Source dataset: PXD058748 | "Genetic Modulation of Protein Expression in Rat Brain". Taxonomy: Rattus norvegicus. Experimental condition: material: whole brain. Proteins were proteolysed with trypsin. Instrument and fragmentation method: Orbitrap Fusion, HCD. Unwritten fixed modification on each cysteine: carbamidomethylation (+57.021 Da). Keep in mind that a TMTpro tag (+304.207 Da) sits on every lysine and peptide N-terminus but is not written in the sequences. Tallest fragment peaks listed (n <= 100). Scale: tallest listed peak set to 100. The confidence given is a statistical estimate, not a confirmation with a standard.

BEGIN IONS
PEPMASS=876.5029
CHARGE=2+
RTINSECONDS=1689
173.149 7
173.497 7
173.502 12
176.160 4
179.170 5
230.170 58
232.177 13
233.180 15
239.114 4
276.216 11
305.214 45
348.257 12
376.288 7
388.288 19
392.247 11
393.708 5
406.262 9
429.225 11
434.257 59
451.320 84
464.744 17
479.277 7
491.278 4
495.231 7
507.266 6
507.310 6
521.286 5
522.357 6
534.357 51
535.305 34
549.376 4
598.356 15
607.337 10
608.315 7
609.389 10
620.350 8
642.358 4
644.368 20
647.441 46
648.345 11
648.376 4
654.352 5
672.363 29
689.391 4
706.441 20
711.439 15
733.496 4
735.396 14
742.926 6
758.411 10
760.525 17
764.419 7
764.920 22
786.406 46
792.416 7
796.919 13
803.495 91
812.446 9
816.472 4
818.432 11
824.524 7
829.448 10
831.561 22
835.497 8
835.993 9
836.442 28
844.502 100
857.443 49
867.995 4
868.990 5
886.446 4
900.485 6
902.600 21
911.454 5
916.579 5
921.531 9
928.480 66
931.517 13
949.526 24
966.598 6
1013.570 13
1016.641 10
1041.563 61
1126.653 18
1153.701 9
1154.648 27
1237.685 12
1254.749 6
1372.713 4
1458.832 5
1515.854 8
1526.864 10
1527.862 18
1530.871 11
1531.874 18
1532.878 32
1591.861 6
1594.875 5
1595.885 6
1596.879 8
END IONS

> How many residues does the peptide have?
10 residues long.

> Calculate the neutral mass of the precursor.
1750.991 Da, found by subtracting 1.00728 from the m/z and multiplying the difference by 2.

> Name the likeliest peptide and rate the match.
ETHNAAIIM[Oxidation]K 99%

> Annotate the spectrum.
305.21 intact tag | 406.26 a_1 | 429.23 b_5++ | 434.26 b_1 | 451.32 y_1 | 464.74 b_6++ | 507.31 a_2 | 521.29 b_7++ | 534.36 y_2-CH4SO | 535.31 b_2 | 598.36 y_2 | 644.37 a_3 | 647.44 y_3-CH4SO | 654.35 b_3-H2O | 672.36 b_3 | 711.44 y_3 | 758.41 a_4 | 760.53 y_4-CH4SO | 786.41 b_4 | 824.52 y_4 | 829.45 a_5 | 831.56 y_5-CH4SO | 844.50 parent-CH4SO++ | 857.44 b_5 | 868.00 parent-NH3++ | 900.49 a_6 | 902.60 y_6-CH4SO | 911.45 b_6-NH3 | 928.48 b_6 | 966.60 y_6 | 1013.57 a_7 | 1016.64 y_7-CH4SO | 1041.56 b_7 | 1126.65 a_8 | 1153.70 y_8-CH4SO | 1154.65 b_8 | 1237.69 b_9-CH4SO | 1254.75 y_9-CH4SO